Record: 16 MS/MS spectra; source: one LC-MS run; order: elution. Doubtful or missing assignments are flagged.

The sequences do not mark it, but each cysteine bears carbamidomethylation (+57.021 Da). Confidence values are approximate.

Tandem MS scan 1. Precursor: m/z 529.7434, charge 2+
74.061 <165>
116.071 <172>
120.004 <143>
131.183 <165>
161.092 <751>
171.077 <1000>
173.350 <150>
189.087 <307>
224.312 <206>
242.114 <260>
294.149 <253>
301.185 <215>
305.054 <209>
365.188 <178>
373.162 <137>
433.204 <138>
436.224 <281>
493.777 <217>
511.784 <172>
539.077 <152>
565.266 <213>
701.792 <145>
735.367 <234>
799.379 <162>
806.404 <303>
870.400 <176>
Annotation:
  294.149 y(2) +M(+15.99)K
  365.188 y(3) +A
  436.224 y(4) +A
  565.266 y(5) +E
  799.379 y(7) +SF
  870.400 y(8) +A
  189.087 b(2) +TS
  735.367 y(7)-CH4SO
  806.404 y(8)-CH4SO
  171.077 b(2)-H2O
  242.114 b(3)-H2O
  74.061 a(1)
  161.092 a(2)
Matches:
* TSASFEAAM(+15.99)K, 99%
Formula: C44H71N11O17S
Cleavages seen: 6 of 9
Taxon: Sordaria macrospora

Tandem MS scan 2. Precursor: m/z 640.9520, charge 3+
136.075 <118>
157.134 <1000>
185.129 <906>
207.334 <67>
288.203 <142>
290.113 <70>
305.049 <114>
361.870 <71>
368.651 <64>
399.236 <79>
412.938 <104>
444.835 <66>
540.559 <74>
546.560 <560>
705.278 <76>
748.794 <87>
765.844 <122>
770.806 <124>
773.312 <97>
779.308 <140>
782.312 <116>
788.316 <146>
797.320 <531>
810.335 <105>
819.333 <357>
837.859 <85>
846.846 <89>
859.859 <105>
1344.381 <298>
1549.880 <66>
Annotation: nothing assigned
Matches: unidentified

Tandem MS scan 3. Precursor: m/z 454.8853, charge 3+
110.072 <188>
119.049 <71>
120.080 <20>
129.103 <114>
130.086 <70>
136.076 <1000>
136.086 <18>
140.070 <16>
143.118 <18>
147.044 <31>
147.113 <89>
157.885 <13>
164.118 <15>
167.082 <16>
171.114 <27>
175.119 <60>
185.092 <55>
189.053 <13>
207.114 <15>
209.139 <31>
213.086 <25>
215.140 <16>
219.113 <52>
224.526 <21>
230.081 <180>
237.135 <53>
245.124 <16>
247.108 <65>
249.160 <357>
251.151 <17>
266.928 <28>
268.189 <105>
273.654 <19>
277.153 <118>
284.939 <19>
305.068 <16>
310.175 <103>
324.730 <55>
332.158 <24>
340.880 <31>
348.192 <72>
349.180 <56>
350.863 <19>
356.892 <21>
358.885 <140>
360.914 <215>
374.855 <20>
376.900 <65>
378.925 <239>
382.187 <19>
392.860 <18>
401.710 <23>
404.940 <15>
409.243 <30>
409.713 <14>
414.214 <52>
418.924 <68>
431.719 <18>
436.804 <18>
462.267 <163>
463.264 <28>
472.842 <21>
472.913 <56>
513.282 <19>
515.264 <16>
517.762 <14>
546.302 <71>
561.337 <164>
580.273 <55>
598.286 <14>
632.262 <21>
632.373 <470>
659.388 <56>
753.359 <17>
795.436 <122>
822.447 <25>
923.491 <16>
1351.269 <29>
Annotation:
  147.113 y(1) +K
  310.175 y(2) +Y
  409.243 y(3) +V
  546.302 y(4) +H
  273.654 y(4)²⁺
  659.388 y(5) +L
  822.447 y(6) +Y
  923.491 y(7) +T
  129.103 y(1)-H2O
  130.086 y(1)-NH3
  517.762 y(8)-H2O²⁺
  247.108 b(2)-CH4SO
  414.214 int(YLH)
  513.282 int(YLHV)
  110.072 immonium H
  136.076 immonium Y
Matches:
* YM(+15.99)ETYLHVYK, 99%
Formula: C64H91N13O18S
Cleavages seen: 7 of 9
Taxon: Sordaria macrospora

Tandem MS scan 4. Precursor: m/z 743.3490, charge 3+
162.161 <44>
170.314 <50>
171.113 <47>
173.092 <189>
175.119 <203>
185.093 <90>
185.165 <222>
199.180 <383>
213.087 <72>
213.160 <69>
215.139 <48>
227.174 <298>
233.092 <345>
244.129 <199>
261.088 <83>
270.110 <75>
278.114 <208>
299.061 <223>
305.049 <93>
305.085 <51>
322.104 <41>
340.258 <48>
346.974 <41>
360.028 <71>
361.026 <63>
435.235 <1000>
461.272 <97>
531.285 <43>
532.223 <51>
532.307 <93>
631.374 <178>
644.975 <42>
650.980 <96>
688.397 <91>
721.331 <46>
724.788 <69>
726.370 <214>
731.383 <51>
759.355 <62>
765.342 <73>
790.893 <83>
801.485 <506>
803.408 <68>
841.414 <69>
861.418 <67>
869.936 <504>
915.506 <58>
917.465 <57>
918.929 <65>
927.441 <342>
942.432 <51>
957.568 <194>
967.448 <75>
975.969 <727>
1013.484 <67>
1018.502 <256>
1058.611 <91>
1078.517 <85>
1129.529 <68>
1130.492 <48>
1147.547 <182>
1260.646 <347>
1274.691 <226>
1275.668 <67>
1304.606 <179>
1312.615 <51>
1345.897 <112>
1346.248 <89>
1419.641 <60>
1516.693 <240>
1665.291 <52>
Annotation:
  175.119 y(1) +R
  435.235 y(3) +PY
  726.370 y(12)²⁺
  790.893 y(13)²⁺ +E
  841.414 y(14)²⁺ +T
  869.936 y(15)²⁺ +G
  927.441 y(16)²⁺ +D
  975.969 y(17)²⁺ +P
  650.980 y(17)³⁺
  278.114 b(2) +YN
  861.418 y(15)-NH3²⁺
  918.929 y(16)-NH3²⁺
  967.448 y(17)-NH3²⁺
  261.088 b(2)-NH3
  270.110 int(PDG)
Matches:
* YNPDGTENASFVLNRDPYR, 90%
Formula: C97H142N28O33
Cleavages seen: 8 of 18
Taxon: Sordaria macrospora
Probably mixed in: LVSETGVGIVASGVAK [z=2] - b(2) 213.160, y(5) 461.272, y(6) 532.307, y(7) 631.374, y(9) 801.485, y(11) 957.568, y(14) 1274.691

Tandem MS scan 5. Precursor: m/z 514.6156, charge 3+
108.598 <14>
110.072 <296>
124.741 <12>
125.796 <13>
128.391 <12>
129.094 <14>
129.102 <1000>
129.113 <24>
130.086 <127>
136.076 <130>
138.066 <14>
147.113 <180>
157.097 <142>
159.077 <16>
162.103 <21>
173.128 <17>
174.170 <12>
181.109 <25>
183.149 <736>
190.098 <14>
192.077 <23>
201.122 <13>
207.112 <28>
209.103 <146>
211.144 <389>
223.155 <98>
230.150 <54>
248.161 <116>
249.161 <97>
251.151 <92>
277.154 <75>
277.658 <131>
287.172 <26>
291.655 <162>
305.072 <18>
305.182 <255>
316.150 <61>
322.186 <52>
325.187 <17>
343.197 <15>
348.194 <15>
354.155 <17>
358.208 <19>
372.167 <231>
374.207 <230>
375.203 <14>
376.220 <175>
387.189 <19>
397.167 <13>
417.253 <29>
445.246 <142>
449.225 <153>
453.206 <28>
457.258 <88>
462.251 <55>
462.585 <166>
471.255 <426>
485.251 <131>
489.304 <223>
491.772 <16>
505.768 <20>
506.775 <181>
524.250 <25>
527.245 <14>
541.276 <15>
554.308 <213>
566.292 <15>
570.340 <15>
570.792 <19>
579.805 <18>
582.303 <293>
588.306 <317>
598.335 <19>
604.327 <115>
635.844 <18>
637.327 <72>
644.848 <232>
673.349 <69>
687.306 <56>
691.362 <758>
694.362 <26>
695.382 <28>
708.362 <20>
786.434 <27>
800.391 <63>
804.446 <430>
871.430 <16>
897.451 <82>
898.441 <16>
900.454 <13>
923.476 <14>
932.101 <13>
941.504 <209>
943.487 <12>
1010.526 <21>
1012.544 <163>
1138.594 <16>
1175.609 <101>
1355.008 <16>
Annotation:
  147.113 y(1) +K
  248.161 y(2) +T
  305.182 y(3) +G
  376.220 y(4) +A
  489.304 y(5) +L
  604.327 y(6) +D
  691.362 y(7) +S
  804.446 y(8) +I
  941.504 y(9) +H
  471.255 y(9)²⁺
  1012.544 y(10) +A
  506.775 y(10)²⁺
  1175.609 y(11) +Y
  588.306 y(11)²⁺
  644.848 y(12)²⁺ +L
  462.585 y(13)³⁺ +P
  157.097 b(2) +GV
  130.086 y(1)-NH3
  230.150 y(2)-H2O
  287.172 y(3)-H2O
  358.208 y(4)-H2O
  673.349 y(7)-H2O
  786.434 y(8)-H2O
  462.251 y(9)-H2O²⁺
  635.844 y(12)-H2O²⁺
  129.102 a(2)
  159.077 int(GT)
  173.128 int(IS-CO)
  181.109 int(AH-CO)
  183.149 int(PL-CO)
  201.122 int(IS)
  209.103 int(AH)
  211.144 int(PL)
  223.155 int(HI-CO)
  249.161 int(LY-CO)
  251.151 int(HI)
  277.154 int(LY)
  316.150 int(ISD)
  322.186 int(AHI)
  343.197 int(LAGT)
  348.194 int(LYA)
  372.167 int(YAH)
  374.207 int(PLY)
  387.189 int(SDLA)
  445.246 int(PLYA)
  453.206 int(HISD)
  485.251 int(LYAH)
  582.303 int(PLYAH)
  110.072 immonium H
  136.076 immonium Y
Matches:
* GVPLYAHISDLAGTK, 99%
Formula: C70H112N18O21
Cleavages seen: 13 of 14
Taxon: Sordaria macrospora

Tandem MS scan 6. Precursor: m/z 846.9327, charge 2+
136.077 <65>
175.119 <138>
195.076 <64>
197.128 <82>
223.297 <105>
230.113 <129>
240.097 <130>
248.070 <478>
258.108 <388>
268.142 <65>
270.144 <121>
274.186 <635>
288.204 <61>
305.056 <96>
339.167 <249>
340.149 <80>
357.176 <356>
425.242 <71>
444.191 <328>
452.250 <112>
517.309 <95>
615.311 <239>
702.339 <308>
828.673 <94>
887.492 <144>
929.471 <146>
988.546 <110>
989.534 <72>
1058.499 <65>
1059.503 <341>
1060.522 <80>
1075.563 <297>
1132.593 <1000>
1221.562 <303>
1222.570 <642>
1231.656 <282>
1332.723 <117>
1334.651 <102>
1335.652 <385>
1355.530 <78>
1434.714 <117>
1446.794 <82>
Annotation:
  175.119 y(1) +R
  288.204 y(2) +L
  517.309 y(4) +QT
  887.492 y(8)
  988.546 y(9) +T
  1075.563 y(10) +S
  1132.593 y(11) +G
  1231.656 y(12) +V
  1332.723 y(13) +T
  248.070 b(2) +SC
  444.191 b(4)-H2O
  230.113 int(TGA)
Matches:
* SCLTVGSTGALEQTLR, 99%
Formula: C69H121N21O26S
Cleavages seen: 10 of 15
Taxon: Sordaria macrospora

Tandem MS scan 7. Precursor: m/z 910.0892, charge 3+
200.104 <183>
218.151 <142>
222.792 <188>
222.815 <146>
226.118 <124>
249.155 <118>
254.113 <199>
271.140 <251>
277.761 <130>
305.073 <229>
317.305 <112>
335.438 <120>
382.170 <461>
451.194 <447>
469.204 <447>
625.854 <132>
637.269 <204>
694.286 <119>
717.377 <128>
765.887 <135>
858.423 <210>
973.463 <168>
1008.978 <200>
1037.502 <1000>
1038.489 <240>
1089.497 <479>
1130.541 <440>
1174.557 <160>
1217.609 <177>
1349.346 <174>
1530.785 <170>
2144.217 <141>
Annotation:
  218.151 y(2) +AK
  717.377 y(7)
  1089.497 y(10) +DEQ
  1217.609 y(11) +K
  1530.785 y(14) +AEL
  765.887 y(14)²⁺
  858.423 y(16)²⁺ +GQ
  973.463 y(18)²⁺ +TE
  1008.978 y(19)²⁺ +A
  1037.502 y(20)²⁺ +G
  1130.541 y(21)²⁺ +W
  254.113 b(3) +(-17.03)-QAA
  382.170 b(4) +Q
  469.204 b(5) +S
  451.194 b(5)-H2O
  637.269 b(6)-H2O
  694.286 b(7)-H2O
  226.118 a(3)
  200.104 int(AQ)
  271.140 int(AAQ)
Matches:
* (-17.03)-QAAQSWGATEGQAELKDEQAGEEIAK, 90%
Formula: C115H178N32O45
Cleavages seen: 12 of 25
Taxon: Sordaria macrospora

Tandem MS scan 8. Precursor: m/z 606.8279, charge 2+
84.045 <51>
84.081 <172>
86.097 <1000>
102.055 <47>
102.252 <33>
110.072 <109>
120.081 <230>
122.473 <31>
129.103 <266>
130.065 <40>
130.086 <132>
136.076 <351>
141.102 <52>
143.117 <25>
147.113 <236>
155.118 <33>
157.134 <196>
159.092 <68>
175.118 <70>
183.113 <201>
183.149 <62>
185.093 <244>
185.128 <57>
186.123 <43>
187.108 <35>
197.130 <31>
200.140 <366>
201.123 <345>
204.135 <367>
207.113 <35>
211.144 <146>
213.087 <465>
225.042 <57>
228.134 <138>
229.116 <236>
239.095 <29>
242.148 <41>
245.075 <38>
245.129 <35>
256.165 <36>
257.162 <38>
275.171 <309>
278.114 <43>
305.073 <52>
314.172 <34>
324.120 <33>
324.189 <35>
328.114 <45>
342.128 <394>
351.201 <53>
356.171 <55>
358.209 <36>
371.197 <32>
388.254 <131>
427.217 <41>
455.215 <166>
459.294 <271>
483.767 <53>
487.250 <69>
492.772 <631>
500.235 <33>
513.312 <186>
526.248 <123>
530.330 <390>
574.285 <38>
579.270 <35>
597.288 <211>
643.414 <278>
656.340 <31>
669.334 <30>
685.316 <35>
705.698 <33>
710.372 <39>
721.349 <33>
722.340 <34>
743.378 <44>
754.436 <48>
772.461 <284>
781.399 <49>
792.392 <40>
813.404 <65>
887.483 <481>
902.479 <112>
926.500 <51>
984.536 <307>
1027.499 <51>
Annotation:
  147.113 y(1) +K
  204.135 y(2) +G
  275.171 y(3) +A
  388.254 y(4) +L
  459.294 y(5) +A
  530.330 y(6) +A
  643.414 y(7) +L
  772.461 y(8) +E
  887.483 y(9) +D
  984.536 y(10) +P
  492.772 y(10)²⁺
  229.116 b(2) +ID
  129.103 y(1)-H2O
  130.086 y(1)-NH3
  186.123 y(2)-H2O
  187.108 y(2)-NH3
  257.162 y(3)-H2O
  483.767 y(10)-H2O²⁺
  201.123 a(2)
  157.134 int(LA-CO)
  185.093 int(DP-CO)
  185.128 int(LA)
  213.087 int(DP)
  242.148 int(LAG)
  245.075 int(DE)
  256.165 int(LAA)
  314.172 int(ELA)
  324.120 int(PDE-H2O)
  328.114 int(DPD)
  342.128 int(PDE)
  455.215 int(PDEL)
  526.248 int(PDELA)
  597.288 int(PDELAA)
  84.045 immonium E-H2O
  84.081 immonium K-NH3
  86.097 immonium L/I
  102.055 immonium E
Matches:
* IDPDELAALAGK, 99%
Formula: C53H89N13O19
Cleavages seen: 10 of 11
Taxon: Sordaria macrospora

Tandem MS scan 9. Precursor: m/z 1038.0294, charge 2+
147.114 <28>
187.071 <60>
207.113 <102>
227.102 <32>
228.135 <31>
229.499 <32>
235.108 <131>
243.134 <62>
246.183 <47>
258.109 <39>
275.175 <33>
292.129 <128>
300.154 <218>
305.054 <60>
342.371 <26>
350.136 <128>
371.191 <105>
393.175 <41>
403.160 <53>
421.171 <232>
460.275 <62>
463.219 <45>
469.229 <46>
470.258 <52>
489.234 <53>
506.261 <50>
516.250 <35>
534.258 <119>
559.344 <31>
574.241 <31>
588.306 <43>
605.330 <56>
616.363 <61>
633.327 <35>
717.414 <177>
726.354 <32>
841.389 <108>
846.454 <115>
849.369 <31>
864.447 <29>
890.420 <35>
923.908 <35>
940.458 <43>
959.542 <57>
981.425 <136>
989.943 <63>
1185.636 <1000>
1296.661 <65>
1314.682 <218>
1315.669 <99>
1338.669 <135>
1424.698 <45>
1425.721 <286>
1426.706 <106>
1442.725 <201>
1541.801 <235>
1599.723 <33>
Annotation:
  147.114 y(1) +K
  246.183 y(2) +V
  460.275 y(4) +DV
  559.344 y(5) +V
  616.363 y(6) +G
  717.414 y(7) +T
  846.454 y(8) +E
  959.542 y(9) +I
  1185.636 y(11) +PE
  1314.682 y(12) +E
  1442.725 y(13) +Q
  1541.801 y(14) +V
  235.108 b(2) +AY
  292.129 b(3) +G
  421.171 b(4) +E
  534.258 b(5) +L
  633.327 b(6) +V
  890.420 b(8) +QE
  1296.661 y(12)-H2O
  1425.721 y(13)-NH3
  403.160 b(4)-H2O
  516.250 b(5)-H2O
  207.113 a(2)
  393.175 a(4)
  506.261 a(5)
  605.330 a(6)
  187.071 int(GE)
  227.102 int(EP)
  228.135 int(VQ)
  243.134 int(EL)
  258.109 int(QE)
  300.154 int(GEL)
  350.136 int(YGE)
  371.191 int(GVDV)
  463.219 int(YGEL)
  469.229 int(EPEI)
  470.258 int(ELVQ)
Matches:
* AYGELVQEPEIETGVDVVK, 99%
Formula: C92H147N21O33
Cleavages seen: 15 of 18
Taxon: Sordaria macrospora

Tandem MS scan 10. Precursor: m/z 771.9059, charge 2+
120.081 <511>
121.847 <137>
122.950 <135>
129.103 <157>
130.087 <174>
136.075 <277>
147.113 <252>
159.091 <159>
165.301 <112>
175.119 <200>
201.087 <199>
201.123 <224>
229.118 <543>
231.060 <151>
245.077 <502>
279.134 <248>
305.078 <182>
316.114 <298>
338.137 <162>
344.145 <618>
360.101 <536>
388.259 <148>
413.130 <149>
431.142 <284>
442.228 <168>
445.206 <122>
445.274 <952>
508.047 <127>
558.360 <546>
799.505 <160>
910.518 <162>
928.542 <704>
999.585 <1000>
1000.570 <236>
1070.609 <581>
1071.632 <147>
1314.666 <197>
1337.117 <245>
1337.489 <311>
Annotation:
  147.113 y(1) +K
  388.259 y(4) +GAI
  445.274 y(5) +G
  558.360 y(6) +L
  799.505 y(8) +QL
  928.542 y(9) +E
  999.585 y(10) +A
  1070.609 y(11) +A
  1314.666 y(13) +DE
  229.118 b(2) +LD
  344.145 b(3) +D
  129.103 y(1)-H2O
  130.087 y(1)-NH3
  910.518 y(9)-H2O
  201.123 a(2)
  201.087 int(EA)
  231.060 int(DD)
  245.077 int(DE)
  316.114 int(DEA)
  360.101 int(DDE)
  431.142 int(DDEA)
  442.228 int(AEQL)
Matches:
* LDDEAAEQLLGGAIK, 99%
Formula: C66H111N17O25
Cleavages seen: 10 of 14
Taxon: Sordaria macrospora

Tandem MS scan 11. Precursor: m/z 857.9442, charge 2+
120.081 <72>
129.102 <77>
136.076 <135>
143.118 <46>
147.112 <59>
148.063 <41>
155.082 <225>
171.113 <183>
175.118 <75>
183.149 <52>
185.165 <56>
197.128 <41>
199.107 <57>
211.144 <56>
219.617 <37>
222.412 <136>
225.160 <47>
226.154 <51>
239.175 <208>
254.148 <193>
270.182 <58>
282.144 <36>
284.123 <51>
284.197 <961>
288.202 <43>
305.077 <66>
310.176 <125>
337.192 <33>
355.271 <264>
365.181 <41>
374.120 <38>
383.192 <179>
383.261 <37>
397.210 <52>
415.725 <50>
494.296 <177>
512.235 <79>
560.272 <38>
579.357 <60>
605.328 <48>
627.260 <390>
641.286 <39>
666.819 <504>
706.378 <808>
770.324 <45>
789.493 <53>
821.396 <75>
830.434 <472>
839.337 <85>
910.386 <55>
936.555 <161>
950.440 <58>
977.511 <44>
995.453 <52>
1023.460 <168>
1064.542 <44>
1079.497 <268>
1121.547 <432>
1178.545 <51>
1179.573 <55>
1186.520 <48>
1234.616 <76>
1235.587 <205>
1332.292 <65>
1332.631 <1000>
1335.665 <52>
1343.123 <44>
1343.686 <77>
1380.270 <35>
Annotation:
  147.112 y(1) +K
  310.176 y(2) +Y
  494.296 y(4) +AL
  706.378 y(6) +PD
  821.396 y(7) +D
  950.440 y(8) +E
  1079.497 y(9) +E
  1178.545 y(10) +V
  1235.587 y(11) +G
  1332.631 y(12) +P
  666.819 y(12)²⁺
  171.113 b(2) +LG
  284.197 b(3) +L
  383.261 b(4) +V
  129.102 y(1)-H2O
  143.118 a(2)
  355.271 a(4)
  155.082 int(PG)
  197.128 int(VP)
  254.148 int(VPG)
  270.182 int(GLV)
  284.123 int(PDA)
  374.120 int(EED)
  383.192 int(PGVE)
  397.210 int(PDAL)
  512.235 int(PGVEE)
  560.272 int(PDALY)
  627.260 int(PGVEED)
  136.076 immonium Y
Matches:
* LGLVPGVEEDPDALYK, 99%
Formula: C78H123N17O26
Cleavages seen: 12 of 15
Taxon: Sordaria macrospora

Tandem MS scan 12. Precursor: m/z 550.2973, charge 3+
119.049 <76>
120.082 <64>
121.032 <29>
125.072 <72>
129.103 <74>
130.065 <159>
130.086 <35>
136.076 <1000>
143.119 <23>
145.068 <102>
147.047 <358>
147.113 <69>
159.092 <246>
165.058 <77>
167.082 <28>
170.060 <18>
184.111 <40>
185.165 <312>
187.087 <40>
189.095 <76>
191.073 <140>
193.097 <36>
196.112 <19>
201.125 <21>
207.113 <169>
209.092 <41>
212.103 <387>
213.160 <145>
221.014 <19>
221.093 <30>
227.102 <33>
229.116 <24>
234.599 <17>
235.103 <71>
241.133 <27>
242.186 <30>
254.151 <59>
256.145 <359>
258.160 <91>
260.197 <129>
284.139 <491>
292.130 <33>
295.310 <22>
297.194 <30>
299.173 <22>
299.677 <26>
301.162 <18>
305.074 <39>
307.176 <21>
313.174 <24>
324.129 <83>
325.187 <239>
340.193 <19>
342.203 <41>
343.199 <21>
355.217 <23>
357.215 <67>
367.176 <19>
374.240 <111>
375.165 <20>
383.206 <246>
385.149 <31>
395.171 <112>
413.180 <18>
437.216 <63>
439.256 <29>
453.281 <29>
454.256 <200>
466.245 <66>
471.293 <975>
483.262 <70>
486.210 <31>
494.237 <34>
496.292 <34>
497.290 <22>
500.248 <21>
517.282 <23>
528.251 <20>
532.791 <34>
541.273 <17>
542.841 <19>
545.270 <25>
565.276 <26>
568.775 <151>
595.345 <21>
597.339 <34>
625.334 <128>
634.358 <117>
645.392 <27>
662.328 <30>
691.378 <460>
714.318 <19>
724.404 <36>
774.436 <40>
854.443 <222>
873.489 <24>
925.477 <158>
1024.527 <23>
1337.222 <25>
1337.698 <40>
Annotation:
  147.113 y(1) +K
  260.197 y(2) +L
  374.240 y(3) +N
  471.293 y(4) +P
  634.358 y(5) +Y
  691.378 y(6) +G
  854.443 y(7) +Y
  925.477 y(8) +A
  213.160 b(2) +IV
  342.203 b(3) +E
  439.256 b(4) +P
  625.334 b(5) +W
  724.404 b(6) +V
  129.103 y(1)-H2O
  130.086 y(1)-NH3
  242.186 y(2)-H2O
  357.215 y(3)-NH3
  453.281 y(4)-H2O
  185.165 a(2)
  597.339 a(5)
  193.097 int(YG-CO)
  201.125 int(VE-CO)
  209.092 int(EP-H2O)
  212.103 int(PN)
  221.093 int(YG)
  227.102 int(EP)
  229.116 int(VE)
  256.145 int(PW-CO)
  284.139 int(PW)
  292.130 int(AYG)
  325.187 int(PNL)
  375.165 int(YPN)
  383.206 int(PWV)
  395.171 int(EPW-H2O)
  413.180 int(EPW)
  136.076 immonium Y
  159.092 immonium W
Matches:
* IVEPWVAYGYPNLK, 99%
Formula: C81H117N17O20
Cleavages seen: 12 of 13
Taxon: Sordaria macrospora

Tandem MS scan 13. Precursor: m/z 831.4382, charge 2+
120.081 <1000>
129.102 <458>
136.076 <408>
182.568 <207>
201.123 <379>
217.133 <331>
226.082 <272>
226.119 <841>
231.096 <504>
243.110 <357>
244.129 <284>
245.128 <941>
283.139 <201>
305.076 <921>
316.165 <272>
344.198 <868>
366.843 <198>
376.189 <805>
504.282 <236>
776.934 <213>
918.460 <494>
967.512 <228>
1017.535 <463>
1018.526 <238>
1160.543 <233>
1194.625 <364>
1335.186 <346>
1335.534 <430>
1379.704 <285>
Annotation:
  376.189 y(3) +PM(+15.99)L
  504.282 y(4) +K
  918.460 y(8)
  1017.535 y(9) +V
  231.096 b(2) +TE
  316.165 int(APF)
  344.198 int(PFV)
  120.081 immonium F
Matches:
* TEAPFVVADDLKPM(+15.99)L, 90%
Formula: C75H120N16O24S
Cleavages seen: 5 of 14
Taxon: Sordaria macrospora

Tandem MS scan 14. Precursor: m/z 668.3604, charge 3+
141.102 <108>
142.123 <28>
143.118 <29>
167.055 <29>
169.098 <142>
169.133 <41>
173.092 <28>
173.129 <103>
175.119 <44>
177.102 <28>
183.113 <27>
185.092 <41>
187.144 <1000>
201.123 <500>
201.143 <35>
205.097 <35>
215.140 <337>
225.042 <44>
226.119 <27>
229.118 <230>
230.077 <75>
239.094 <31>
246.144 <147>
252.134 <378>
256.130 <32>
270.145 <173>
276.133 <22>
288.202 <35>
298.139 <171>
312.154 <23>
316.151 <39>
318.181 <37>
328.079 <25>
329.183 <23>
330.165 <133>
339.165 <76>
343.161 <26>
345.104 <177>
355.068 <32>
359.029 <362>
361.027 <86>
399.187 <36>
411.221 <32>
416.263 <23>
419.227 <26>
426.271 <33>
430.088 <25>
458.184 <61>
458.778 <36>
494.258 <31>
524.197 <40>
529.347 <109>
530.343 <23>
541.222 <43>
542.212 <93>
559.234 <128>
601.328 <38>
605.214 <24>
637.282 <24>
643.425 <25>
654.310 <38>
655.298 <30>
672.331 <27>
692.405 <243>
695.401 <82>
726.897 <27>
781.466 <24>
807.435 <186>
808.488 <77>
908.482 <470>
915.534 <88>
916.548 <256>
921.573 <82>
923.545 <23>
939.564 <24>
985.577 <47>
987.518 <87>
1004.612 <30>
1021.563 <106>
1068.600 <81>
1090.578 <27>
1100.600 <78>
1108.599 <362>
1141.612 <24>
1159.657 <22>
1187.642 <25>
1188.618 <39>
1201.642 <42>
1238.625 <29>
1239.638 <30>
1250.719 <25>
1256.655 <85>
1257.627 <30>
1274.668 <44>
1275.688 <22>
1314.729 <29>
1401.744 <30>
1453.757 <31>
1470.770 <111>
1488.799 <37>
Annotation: nothing assigned
Matches: no confident match

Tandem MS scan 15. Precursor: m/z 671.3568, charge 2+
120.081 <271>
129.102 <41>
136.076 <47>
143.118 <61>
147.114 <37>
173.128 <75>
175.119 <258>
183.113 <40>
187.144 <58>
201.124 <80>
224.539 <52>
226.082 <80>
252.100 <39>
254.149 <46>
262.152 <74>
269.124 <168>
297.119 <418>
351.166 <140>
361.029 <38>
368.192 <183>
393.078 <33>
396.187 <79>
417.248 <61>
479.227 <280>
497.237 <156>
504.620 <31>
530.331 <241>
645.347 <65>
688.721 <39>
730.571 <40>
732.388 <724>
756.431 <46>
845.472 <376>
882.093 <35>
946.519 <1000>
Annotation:
  175.119 y(1) +R
  417.248 y(3) +LE
  530.331 y(4) +I
  732.388 y(6) +SD
  845.472 y(7) +I
  946.519 y(8) +T
  226.082 b(2) +(-17.03)-QN
  297.119 b(3) +A
  396.187 b(4) +V
  497.237 b(5) +T
  479.227 b(5)-H2O
  269.124 a(3)
  368.192 a(4)
  173.128 int(VT-CO)
  183.113 int(VT-H2O)
  201.124 int(VT)
Matches:
* (-17.03)-QNAVTISDILER, 99%
Formula: C57H96N16O21
Cleavages seen: 8 of 11
Taxon: Sordaria macrospora

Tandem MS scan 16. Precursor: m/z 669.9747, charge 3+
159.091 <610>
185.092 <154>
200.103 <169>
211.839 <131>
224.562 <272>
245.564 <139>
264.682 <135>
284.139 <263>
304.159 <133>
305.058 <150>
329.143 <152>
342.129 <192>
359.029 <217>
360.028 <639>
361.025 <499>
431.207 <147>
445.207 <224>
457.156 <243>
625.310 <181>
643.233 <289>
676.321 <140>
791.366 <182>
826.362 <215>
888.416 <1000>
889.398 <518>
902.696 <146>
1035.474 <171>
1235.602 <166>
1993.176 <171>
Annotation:
  676.321 y(5)
  791.366 y(6) +D
  888.416 y(7) +P
  1035.474 y(8) +F
  200.103 b(2) +AQ
  329.143 b(3) +E
  826.362 b(7)
  342.129 int(PDE)
  431.207 int(PWF)
  457.156 int(PDED)
  643.233 int(PDEDW)
  159.091 immonium W
Matches:
* AQEVDPWFFPDEDWVK, 90%
Formula: C96H126N20O28
Cleavages seen: 7 of 15
Taxon: Sordaria macrospora

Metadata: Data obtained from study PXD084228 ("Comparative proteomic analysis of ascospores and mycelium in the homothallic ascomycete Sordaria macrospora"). Material from Sordaria macrospora was analysed. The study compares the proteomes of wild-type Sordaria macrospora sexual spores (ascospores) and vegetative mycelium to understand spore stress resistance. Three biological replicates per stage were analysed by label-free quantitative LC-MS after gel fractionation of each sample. Sample conditions: genotype: wild type; medium: SWG medium. Proteolysis: trypsin. Acquired on Q Exactive HF with HCD.